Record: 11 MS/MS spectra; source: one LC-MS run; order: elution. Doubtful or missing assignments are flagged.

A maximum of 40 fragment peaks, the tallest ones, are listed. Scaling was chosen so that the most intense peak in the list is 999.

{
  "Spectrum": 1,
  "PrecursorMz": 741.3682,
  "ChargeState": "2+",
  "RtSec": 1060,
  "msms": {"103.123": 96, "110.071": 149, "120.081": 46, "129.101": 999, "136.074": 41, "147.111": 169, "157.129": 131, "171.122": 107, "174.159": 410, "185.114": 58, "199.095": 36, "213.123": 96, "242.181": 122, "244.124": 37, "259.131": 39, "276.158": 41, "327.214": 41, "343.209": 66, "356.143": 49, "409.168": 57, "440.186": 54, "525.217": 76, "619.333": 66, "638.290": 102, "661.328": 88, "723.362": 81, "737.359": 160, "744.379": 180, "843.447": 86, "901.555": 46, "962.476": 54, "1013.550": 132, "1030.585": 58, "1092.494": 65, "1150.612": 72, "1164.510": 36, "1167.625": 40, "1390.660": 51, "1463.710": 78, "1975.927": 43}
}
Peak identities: 147.11 -> y1, 276.16 -> y2, 744.38 -> y6, 843.45 -> y7, 1013.55 -> y9, 1150.61 -> y10, 638.29 -> b6, 737.36 -> b7, 1092.49 -> b10, 129.10 -> y1-H2O, 259.13 -> y2-NH3, 356.14 -> int PEE, 110.07 -> immonium H
First choice: TDNHGIVPEELEK at M+1
ID confidence: 99%
Other candidates: none
Precursor neutral mass: 1480.722 Da (M+1 peak)

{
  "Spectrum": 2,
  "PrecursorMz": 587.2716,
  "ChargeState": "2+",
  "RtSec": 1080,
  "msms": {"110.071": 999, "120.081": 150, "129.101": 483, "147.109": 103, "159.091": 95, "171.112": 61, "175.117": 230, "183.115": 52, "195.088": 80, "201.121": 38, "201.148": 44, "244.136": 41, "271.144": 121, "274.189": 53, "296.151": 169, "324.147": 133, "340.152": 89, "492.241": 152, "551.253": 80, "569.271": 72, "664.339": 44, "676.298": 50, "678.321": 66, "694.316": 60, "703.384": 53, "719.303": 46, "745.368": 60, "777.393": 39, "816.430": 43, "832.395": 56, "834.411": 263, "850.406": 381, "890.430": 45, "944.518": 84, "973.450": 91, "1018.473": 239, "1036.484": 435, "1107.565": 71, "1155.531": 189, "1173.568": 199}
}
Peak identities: 175.12 -> y1, 492.24 -> y4, 694.32 -> y5, 850.41 -> y7, 1036.48 -> y8, 324.15 -> b2, 676.30 -> y5-H2O, 832.40 -> y7-H2O, 1018.47 -> y8-H2O, 296.15 -> a2, 110.07 -> immonium H, 159.09 -> immonium W
First choice: HWGVW[Oxidation]TSER
ID confidence: 35%
Other candidates: none
Precursor neutral mass: 1172.529 Da

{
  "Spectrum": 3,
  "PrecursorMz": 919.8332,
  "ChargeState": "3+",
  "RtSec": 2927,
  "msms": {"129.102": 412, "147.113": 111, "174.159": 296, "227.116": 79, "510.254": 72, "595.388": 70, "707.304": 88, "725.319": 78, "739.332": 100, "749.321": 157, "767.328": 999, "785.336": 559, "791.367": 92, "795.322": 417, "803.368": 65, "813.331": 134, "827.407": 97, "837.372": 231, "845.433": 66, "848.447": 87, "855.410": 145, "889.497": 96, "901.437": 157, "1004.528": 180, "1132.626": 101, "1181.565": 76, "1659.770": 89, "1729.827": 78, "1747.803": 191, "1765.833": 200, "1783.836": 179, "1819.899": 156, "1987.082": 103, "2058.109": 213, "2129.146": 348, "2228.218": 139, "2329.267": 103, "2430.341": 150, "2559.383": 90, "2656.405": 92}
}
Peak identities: 147.11 -> y1, 889.50 -> y9, 1004.53 -> y10, 1132.63 -> y11, 1987.08 -> y19, 2058.11 -> y20, 2129.15 -> y21, 2228.22 -> y22, 2329.27 -> y23, 2430.34 -> y24, 2559.38 -> y25, 2656.41 -> y26, 129.10 -> y1-H2O, 510.25 -> b5-H2O
First choice: VPETTVAAADLLNTNIKDGEITTAGIK at M+2
ID confidence: 90%
Other candidates: none
Precursor neutral mass: 2756.478 Da (M+2 peak)

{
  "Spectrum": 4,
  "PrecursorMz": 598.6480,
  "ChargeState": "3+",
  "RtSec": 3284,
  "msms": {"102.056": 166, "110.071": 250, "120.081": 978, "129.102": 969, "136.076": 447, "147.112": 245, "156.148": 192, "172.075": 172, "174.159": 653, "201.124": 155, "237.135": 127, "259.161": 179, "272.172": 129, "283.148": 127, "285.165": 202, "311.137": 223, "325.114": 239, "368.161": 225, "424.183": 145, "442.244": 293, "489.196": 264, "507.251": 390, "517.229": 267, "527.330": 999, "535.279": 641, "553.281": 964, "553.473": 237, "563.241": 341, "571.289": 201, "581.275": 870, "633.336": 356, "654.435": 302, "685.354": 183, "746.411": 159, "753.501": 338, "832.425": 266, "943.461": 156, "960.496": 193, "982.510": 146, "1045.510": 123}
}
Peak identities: 147.11 -> y1, 685.35 -> y5, 832.43 -> y6, 960.50 -> y7, 237.14 -> b2, 633.34 -> b6, 746.41 -> b7, 129.10 -> y1-H2O, 943.46 -> y7-NH3, 102.06 -> immonium E, 110.07 -> immonium H, 120.08 -> immonium F, 136.08 -> immonium Y
First choice: VHLGPELSQFYEFVK at M+1
ID confidence: 99%
Other candidates: none
Precursor neutral mass: 1792.922 Da (M+1 peak)

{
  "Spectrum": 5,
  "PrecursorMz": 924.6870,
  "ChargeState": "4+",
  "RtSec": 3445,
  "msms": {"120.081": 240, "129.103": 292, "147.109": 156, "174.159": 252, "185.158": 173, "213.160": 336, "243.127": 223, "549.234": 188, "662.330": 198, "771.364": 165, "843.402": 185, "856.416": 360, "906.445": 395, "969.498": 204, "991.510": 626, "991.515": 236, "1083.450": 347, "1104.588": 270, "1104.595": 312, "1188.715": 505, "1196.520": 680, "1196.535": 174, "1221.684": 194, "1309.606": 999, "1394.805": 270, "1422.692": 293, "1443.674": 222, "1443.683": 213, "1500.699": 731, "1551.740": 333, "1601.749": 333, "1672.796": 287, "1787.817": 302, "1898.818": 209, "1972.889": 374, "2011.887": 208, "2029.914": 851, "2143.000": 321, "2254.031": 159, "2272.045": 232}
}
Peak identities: 662.33 -> y6, 856.42 -> y8, 969.50 -> y9, 1443.67 -> y13, 1500.70 -> y14, 1601.75 -> y15, 1672.80 -> y16, 1787.82 -> y17, 1972.89 -> y19, 2029.91 -> y20, 2143.00 -> y21, 2272.05 -> y22, 1083.45 -> b10, 1196.52 -> b11, 1309.61 -> b12, 1422.69 -> b13, 1551.74 -> b14, 129.10 -> y1-H2O, 2011.89 -> y20-H2O, 2254.03 -> y22-H2O, 120.08 -> immonium F
First choice: FVDEHPGGDEILIELGGQDATGPFDDIGHSEDAIK at M+2
ID confidence: 90%
Other candidates: none
Precursor neutral mass: 3694.719 Da (M+2 peak)

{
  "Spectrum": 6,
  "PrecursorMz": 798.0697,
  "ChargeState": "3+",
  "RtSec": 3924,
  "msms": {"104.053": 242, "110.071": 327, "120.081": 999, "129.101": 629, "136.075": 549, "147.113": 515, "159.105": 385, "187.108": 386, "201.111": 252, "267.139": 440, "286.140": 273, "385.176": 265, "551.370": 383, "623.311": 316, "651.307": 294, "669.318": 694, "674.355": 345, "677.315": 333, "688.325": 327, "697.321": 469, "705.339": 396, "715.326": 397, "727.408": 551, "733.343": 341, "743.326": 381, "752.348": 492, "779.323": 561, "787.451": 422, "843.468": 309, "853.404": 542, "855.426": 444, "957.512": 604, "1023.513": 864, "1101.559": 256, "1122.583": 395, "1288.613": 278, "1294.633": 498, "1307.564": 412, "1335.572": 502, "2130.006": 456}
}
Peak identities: 147.11 -> y1, 855.43 -> y7, 1101.56 -> y9, 551.37 -> b5, 843.47 -> b7, 957.51 -> b8, 1288.61 -> b11, 2130.01 -> b18, 129.10 -> y1-H2O, 104.05 -> immonium M, 110.07 -> immonium H, 120.08 -> immonium F, 136.08 -> immonium Y
First choice: RLAPIYENMAEFVHEAEELK at M+3
ID confidence: 90%
Other candidates: none
Precursor neutral mass: 2391.187 Da (M+3 peak)

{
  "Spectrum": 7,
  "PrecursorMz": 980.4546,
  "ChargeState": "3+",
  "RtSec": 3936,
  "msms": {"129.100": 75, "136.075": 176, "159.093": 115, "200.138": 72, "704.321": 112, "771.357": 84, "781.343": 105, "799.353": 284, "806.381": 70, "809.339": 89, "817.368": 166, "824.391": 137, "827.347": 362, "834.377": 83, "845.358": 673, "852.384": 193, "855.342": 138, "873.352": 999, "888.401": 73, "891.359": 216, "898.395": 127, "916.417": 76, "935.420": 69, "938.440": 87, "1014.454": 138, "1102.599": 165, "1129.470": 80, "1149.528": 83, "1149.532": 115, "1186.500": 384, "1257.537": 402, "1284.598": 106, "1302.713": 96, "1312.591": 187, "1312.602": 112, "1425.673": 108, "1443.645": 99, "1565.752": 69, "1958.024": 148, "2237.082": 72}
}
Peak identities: 704.32 -> y6, 1014.45 -> y8, 1129.47 -> y9, 1186.50 -> y10, 1257.54 -> y11, 1443.65 -> y13, 938.44 -> b8, 1149.53 -> b10, 1312.59 -> b11, 1425.67 -> b12, 1149.53 -> y21-NH3 2+, 1565.75 -> b14-H2O, 1284.60 -> a11, 136.08 -> immonium Y, 159.09 -> immonium W
First choice: WSLTHPSEPNYLASVAGDYFALDDDR
ID confidence: 90%
Other candidates: none
Precursor neutral mass: 2938.342 Da
Specificity: one end was not made by the enzyme

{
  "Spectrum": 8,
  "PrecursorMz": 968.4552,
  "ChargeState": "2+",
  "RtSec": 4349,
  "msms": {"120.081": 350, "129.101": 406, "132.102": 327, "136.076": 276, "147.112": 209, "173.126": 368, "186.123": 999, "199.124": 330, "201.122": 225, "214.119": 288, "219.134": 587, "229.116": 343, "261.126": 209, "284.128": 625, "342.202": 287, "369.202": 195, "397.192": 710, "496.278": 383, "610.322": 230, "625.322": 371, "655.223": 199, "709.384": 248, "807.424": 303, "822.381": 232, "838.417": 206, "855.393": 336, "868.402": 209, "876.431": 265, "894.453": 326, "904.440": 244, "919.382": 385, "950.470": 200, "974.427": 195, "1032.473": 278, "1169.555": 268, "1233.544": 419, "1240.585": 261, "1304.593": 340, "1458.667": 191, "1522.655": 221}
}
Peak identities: 147.11 -> y1, 919.38 -> y7, 1032.47 -> y8, 1233.54 -> y10, 1304.59 -> y11, 1522.66 -> y13, 229.12 -> b2, 342.20 -> b3, 129.10 -> y1-H2O, 855.39 -> y7-CH4SO, 1240.59 -> y11-CH4SO, 201.12 -> a2, 120.08 -> immonium F
First choice: LDLASMASNISEM[Oxidation]DFFK at M+1
ID confidence: 90%
Other candidates: none
Precursor neutral mass: 1934.896 Da (M+1 peak)

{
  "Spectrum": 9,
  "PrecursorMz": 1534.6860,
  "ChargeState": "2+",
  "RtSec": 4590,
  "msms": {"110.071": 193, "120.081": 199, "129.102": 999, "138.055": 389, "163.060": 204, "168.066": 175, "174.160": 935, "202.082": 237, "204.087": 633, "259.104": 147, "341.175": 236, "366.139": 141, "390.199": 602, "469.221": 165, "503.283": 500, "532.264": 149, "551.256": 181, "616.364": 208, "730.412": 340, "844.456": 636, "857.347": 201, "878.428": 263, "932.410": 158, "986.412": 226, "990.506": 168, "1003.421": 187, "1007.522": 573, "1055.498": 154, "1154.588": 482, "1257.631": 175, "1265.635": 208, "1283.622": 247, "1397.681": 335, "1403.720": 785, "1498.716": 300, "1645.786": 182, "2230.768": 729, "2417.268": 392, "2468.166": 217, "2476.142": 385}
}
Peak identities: 390.20 -> y3, 503.28 -> y4, 616.36 -> y5, 730.41 -> y6, 844.46 -> y7, 1007.52 -> y8, 1154.59 -> y9, 1283.62 -> y10, 1397.68 -> y11, 1498.72 -> y12, 1645.79 -> y13, 2476.14 -> y21, 202.08 -> b2, 259.10 -> b3, 1003.42 -> b10, 129.10 -> y1-H2O, 990.51 -> y8-NH3, 1265.64 -> y10-H2O, 857.35 -> b8-H2O, 986.41 -> b10-NH3, 120.08 -> immonium F
First choice: NSGFEGPWGAASNM[Oxidation]FTNEFYNNLLNEK at M+1
ID confidence: 98%
Other candidates: none
Precursor neutral mass: 3067.357 Da (M+1 peak)

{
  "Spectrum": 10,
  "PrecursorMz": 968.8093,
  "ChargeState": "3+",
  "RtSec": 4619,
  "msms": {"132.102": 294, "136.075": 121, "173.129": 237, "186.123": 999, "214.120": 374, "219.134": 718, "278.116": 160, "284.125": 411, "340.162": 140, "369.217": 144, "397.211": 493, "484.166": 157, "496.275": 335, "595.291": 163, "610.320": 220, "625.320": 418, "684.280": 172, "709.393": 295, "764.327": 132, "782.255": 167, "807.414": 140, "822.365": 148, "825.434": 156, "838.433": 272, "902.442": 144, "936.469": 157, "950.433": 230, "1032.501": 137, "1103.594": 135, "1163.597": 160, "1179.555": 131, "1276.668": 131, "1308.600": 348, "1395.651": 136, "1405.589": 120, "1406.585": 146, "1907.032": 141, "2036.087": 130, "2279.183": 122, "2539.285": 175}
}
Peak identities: 936.47 -> y7, 1163.60 -> y9, 1276.67 -> y10, 1907.03 -> y16, 136.08 -> immonium Y
First choice: EDKM[Oxidation]SQMESSIETIINIFHQYSVR at M+3
ID confidence: 35%
Other candidates: EDKMSQM[Oxidation]ESSIETIINIFHQYSVR at M+3 (20%)
The doubt is over which residue is modified.
Precursor neutral mass: 2903.406 Da (M+3 peak)

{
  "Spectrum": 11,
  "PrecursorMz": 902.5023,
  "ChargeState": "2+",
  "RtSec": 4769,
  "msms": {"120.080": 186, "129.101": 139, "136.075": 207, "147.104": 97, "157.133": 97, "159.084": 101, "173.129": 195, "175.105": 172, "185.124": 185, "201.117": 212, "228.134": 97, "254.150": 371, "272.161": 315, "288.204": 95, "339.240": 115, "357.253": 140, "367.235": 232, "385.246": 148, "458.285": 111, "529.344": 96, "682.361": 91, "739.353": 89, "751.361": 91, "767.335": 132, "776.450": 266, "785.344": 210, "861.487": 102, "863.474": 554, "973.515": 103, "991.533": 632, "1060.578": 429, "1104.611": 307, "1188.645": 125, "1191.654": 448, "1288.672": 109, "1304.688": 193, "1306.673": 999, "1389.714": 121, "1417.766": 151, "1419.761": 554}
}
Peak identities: 288.20 -> y2, 529.34 -> y5, 776.45 -> y7, 863.47 -> y8, 991.53 -> y9, 1104.61 -> y10, 1191.65 -> y11, 1306.67 -> y12, 1419.76 -> y13, 272.16 -> b3, 385.25 -> b4, 973.52 -> y9-H2O, 1288.67 -> y12-H2O, 254.15 -> b3-H2O, 367.24 -> b4-H2O, 157.13 -> a2, 357.25 -> a4
First choice: LASIIDSLQSGW[Trp->Kynurenin]AGILR
ID confidence: 85%
Other candidates: none
Precursor neutral mass: 1802.990 Da

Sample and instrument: Enzyme: trypsin.